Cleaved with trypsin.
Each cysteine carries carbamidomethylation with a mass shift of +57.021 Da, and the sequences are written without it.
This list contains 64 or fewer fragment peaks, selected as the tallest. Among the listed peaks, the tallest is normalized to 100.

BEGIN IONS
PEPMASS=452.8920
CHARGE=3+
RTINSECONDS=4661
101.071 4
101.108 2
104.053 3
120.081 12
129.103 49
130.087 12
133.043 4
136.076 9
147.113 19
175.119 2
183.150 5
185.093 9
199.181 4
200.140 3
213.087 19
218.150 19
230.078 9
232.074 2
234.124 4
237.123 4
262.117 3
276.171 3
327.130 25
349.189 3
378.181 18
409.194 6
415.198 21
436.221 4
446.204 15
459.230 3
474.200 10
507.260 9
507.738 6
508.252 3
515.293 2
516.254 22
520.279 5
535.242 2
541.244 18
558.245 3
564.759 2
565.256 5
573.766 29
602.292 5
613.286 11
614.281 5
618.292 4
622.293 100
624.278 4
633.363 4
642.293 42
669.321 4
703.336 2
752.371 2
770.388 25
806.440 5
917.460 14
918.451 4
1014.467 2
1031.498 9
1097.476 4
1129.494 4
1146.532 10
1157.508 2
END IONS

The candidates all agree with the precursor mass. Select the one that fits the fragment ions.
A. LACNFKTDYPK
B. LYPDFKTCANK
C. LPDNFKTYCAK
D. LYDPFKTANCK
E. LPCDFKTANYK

Answer: C

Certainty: confident
Annotated peaks: 147.11: y1 | 218.15: y2 | 378.18: y3 | 541.24: y4 | 642.29: y5 | 770.39: y6 | 917.46: y7 | 459.23: y7++ | 1031.50: y8 | 516.25: y8++ | 1146.53: y9 | 573.77: y9++ | 622.29: y10++ | 415.20: y10+++ | 129.10: y1-H2O | 130.09: y1-NH3 | 200.14: y2-H2O | 624.28: y5-H2O | 752.37: y6-H2O | 1014.47: y8-NH3 | 507.74: y8-NH3++ | 1129.49: y9-NH3 | 564.76: y9-H2O++ | 565.26: y9-NH3++ | 613.29: y10-H2O++ | 349.19: b6-H2O++ | 183.15: a2 | 185.09: int(PD-CO) | 213.09: int(PD) | 230.08: int(DN) | 232.07: int(CA) | 234.12: int(NF-CO) | 262.12: int(NF) | 276.17: int(FK) | 327.13: int(PDN) | 474.20: int(PDNF) | 602.29: int(PDNFK) | 101.11: K immonium | 120.08: F immonium | 133.04: C(cam) immonium | 136.08: Y immonium